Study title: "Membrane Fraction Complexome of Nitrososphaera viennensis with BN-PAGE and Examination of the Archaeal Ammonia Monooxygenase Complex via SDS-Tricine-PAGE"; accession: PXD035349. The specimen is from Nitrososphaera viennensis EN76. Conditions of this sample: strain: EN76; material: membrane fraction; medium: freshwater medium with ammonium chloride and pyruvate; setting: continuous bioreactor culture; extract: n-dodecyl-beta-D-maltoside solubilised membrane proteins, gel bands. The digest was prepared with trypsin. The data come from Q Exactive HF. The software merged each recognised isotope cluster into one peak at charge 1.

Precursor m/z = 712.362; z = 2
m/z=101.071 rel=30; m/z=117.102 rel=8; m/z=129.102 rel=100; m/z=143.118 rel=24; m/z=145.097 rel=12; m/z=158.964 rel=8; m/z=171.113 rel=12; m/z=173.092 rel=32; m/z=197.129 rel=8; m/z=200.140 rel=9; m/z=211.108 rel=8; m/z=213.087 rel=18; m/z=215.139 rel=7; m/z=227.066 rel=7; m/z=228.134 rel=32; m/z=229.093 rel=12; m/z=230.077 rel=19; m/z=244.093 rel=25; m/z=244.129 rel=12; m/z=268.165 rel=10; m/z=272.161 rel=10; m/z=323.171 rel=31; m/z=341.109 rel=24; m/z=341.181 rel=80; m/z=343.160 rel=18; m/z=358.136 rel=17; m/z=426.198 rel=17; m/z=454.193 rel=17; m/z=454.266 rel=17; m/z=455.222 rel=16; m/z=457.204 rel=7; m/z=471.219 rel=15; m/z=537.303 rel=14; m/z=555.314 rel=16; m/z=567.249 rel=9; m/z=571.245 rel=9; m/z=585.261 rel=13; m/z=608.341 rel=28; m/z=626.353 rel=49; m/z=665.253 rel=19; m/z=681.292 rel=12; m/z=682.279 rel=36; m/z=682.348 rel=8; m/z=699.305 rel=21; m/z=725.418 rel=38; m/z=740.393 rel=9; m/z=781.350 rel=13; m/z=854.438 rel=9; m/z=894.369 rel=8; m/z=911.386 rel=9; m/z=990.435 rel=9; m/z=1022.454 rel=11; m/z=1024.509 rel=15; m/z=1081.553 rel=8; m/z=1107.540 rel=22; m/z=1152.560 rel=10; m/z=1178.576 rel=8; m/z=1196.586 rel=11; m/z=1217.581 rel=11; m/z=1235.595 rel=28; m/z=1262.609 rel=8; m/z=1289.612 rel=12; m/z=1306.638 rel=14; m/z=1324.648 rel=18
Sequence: unidentified
Observed mass: 1422.709 Da